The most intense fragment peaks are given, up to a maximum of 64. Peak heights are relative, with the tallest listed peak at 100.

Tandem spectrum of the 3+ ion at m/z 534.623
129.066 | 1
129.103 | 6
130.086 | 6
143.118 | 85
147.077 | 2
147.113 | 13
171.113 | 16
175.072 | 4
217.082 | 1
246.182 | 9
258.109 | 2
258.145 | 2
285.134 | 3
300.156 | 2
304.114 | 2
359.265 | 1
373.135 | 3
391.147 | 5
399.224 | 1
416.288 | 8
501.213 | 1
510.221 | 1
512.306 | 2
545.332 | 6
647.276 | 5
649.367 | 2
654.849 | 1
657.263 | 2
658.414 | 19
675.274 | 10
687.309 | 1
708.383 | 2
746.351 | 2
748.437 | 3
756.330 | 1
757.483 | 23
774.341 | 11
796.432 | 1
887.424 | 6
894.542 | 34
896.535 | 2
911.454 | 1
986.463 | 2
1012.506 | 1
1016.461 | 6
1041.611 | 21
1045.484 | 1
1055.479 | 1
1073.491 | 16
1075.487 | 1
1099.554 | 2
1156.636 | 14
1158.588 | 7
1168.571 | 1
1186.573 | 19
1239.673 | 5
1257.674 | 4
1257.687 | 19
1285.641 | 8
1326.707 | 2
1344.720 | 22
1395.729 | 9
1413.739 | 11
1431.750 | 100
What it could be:
#1 GISSTDFHVLEGLVK | very strong, 99%
Molecular formula: C72H116N18O23 | Calculated monoisotopic mass: 1600.8461 Da | Bonds covered: 13 of 14 | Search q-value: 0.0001 | Neutral mass: 1600.847 Da | Residues whose order the peaks leave open: G1-I2
Annotation:
129.066 | 1 (?)
129.103 | 6 (y1-H2O)
130.086 | 6 (y1-NH3)
143.118 | 85 (a2)
147.077 | 2 (internal SS-CO)
147.113 | 13 (y1)
171.113 | 16 (b2)
175.072 | 4 (internal SS)
217.082 | 1 (internal TD)
246.182 | 9 (y2)
258.109 | 2 (?)
258.145 | 2 (b3)
285.134 | 3 (internal FH)
300.156 | 2 (internal LEG)
304.114 | 2 (internal STD)
359.265 | 1 (y3)
373.135 | 3 (?)
391.147 | 5 (internal SSTD)
399.224 | 1 (internal VLEG)
416.288 | 8 (y4)
501.213 | 1 (internal TDFH)
510.221 | 1 (?)
512.306 | 2 (y9-H2O(2+))
545.332 | 6 (y5)
647.276 | 5 (?)
649.367 | 2 (?)
654.849 | 1 (?)
657.263 | 2 (?)
658.414 | 19 (y6)
675.274 | 10 (?)
687.309 | 1 (?)
708.383 | 2 (?)
746.351 | 2 (?)
748.437 | 3 (?)
756.330 | 1 (?)
757.483 | 23 (y7)
774.341 | 11 (?)
796.432 | 1 (?)
887.424 | 6 (?)
894.542 | 34 (y8)
896.535 | 2 (?)
911.454 | 1 (?)
986.463 | 2 (?)
1012.506 | 1 (?)
1016.461 | 6 (?)
1041.611 | 21 (y9)
1045.484 | 1 (?)
1055.479 | 1 (?)
1073.491 | 16 (?)
1075.487 | 1 (?)
1099.554 | 2 (?)
1156.636 | 14 (y10)
1158.588 | 7 (a11)
1168.571 | 1 (b11-H2O)
1186.573 | 19 (b11)
1239.673 | 5 (y11-H2O)
1257.674 | 4 (?)
1257.687 | 19 (y11)
1285.641 | 8 (?)
1326.707 | 2 (y12-H2O)
1344.720 | 22 (y12)
1395.729 | 9 (?)
1413.739 | 11 (y13-H2O)
1431.750 | 100 (y13)

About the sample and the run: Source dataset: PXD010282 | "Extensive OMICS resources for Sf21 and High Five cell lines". The study covers Spodoptera frugiperda and Trichoplusia ni. The sample: strain: High Five; material: cells; extract: tryptic peptides, high pH reversed-phase prefractionated; method: MaxQuant Andromeda peak list, HCD FTMS. Proteolytic enzyme: trypsin. Fragment m/z values are singly charged equivalents where a charge could be assigned, and as recorded otherwise.